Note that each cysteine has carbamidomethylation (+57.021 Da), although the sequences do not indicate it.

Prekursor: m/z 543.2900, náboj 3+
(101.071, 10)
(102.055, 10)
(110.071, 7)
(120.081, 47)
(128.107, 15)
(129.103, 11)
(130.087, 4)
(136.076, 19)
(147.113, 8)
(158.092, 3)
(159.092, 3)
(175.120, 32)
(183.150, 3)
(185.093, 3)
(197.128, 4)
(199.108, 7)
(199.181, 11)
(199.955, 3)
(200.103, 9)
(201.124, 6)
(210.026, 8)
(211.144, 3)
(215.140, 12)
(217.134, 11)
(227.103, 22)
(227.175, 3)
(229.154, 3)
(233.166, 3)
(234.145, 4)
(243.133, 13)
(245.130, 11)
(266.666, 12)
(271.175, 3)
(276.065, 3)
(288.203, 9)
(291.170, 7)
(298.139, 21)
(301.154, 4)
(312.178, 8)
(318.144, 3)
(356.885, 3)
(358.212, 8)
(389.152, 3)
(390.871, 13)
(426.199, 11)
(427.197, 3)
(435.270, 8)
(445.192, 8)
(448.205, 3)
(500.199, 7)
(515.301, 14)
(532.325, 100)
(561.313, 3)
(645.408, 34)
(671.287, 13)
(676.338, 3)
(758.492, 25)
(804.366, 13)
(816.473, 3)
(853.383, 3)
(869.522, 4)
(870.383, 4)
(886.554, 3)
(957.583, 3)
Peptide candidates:
1) IEDSPEAQILPFLR, 90%
Calculated mass: 1626.8617 Da; Error: -8.3 ppm; Explained intensity: 74%; Protein's organism: Homo sapiens; Order not shown by the fragments: I1-E2, D3-S4, P5-E6
Fragment assignments:
101.071 Q immonium
102.055 E immonium
120.081 F immonium
158.092 y1-NH3
175.120 y1
183.150 int LP-CO
185.093 int SP
199.108 int PE-CO
199.181 int IL-CO
200.103 int AQ
211.144 int LP
215.140 a2
217.134 int PF-CO
227.103 int PE
227.175 int IL
243.133 b2
245.130 int PF
266.666 y4 2+
271.175 y2-NH3
288.203 y2
298.139 int PEA
358.212 int LPF
426.199 int PEAQ
435.270 y3
445.192 b4
515.301 y4-NH3
532.325 y4
645.408 y5
671.287 b6
758.492 y6
869.522 y7-NH3
870.383 b8
886.554 y7
957.583 y8

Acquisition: The sample analysed here came from Homo sapiens. Experimental condition: material: ejaculated spermatozoa. Cleavage enzyme: trypsin. Fragmented by HCD.